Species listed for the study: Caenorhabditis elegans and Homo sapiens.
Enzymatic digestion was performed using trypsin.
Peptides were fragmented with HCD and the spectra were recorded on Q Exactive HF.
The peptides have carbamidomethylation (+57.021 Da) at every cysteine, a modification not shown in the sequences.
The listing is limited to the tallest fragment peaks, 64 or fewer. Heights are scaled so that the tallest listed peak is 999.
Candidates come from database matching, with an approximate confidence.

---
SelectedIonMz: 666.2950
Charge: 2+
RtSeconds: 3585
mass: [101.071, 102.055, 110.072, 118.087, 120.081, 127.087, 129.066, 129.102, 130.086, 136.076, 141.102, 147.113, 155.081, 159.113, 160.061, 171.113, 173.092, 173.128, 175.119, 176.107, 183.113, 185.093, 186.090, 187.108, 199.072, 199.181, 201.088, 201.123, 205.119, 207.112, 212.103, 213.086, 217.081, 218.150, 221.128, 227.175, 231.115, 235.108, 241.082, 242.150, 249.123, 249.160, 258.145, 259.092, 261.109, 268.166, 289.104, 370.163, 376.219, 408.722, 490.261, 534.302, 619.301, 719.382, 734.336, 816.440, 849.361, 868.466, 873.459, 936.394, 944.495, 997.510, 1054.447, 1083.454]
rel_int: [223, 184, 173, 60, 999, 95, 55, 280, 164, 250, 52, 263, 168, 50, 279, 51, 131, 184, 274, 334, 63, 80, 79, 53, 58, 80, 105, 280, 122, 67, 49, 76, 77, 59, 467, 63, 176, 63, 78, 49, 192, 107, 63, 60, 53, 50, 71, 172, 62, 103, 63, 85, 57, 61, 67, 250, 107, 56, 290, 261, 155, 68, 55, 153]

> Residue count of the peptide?
Residues: 12.

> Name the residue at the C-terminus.
Lysine, symbol K.

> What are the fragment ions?
147.113 y1 +K, 218.150 y2 +A, 376.219 y4 +SA, 490.261 y5 +N, 619.301 y6 +E, 734.336 y7 +D, 849.361 y8 +D, 936.394 y9 +S, 1083.454 y10 +F, 249.123 b2 +FT, 129.102 y1-H2O, 130.086 y1-NH3, 201.123 y2-NH3, 231.115 b2-H2O, 221.128 a2, 102.055 Imm-E, 120.081 Imm-F

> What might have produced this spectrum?
FTFSDDENSAAK (prob. 0.99)

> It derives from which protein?
Nuclear export mediator factor NEMF (CELE_Y82E9BR.18, Q9BKR5, Caenorhabditis elegans), residues 152 to 163.

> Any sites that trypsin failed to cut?
None.

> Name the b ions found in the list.
b2.